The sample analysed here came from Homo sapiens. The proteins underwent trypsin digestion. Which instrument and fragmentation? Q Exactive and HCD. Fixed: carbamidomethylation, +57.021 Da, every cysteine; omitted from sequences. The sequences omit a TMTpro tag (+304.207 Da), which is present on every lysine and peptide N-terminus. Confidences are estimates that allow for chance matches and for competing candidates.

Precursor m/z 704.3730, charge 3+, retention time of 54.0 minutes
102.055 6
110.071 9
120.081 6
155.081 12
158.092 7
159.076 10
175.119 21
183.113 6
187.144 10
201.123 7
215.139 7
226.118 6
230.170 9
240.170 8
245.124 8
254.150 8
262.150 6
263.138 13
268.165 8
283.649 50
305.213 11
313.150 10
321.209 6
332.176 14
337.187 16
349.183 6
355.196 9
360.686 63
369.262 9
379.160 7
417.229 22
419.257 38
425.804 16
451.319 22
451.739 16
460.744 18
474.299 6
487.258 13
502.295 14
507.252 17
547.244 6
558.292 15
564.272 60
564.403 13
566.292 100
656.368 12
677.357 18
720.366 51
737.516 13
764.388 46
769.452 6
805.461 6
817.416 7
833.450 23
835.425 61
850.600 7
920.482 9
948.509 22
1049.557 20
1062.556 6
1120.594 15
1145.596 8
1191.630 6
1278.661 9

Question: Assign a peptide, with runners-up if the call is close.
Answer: NM(+15.99)PGLSAATLASLGGTSSR (99%)

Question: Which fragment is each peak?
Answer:
155.081	int. PG
158.092	y1-NH3+
159.076	int. SA
175.119	y1+
183.113	int. LS-H2O
187.144	int. TL-CO
201.123	int. LS
215.139	int. TL
245.124	y2-NH3+
262.150	y2+
268.165	int. PGL
305.213	intact tag
349.183	y3+
355.196	int. PGLS
419.257	b1+
502.295	b2-CH4SO+
507.252	y5+
547.244	y6-NH3+
564.272	y6+
566.292	b2+
656.368	b4-CH4SO+
677.357	y7+
720.366	b4+
764.388	y8+
769.452	b5-CH4SO+
817.416	y9-H2O+
833.450	b5+
835.425	y9+
920.482	b6+
948.509	y10+
1049.557	y11+
1062.556	b8+
1120.594	y12+
1145.596	b9-H2O+
1191.630	y13+
1278.661	y14+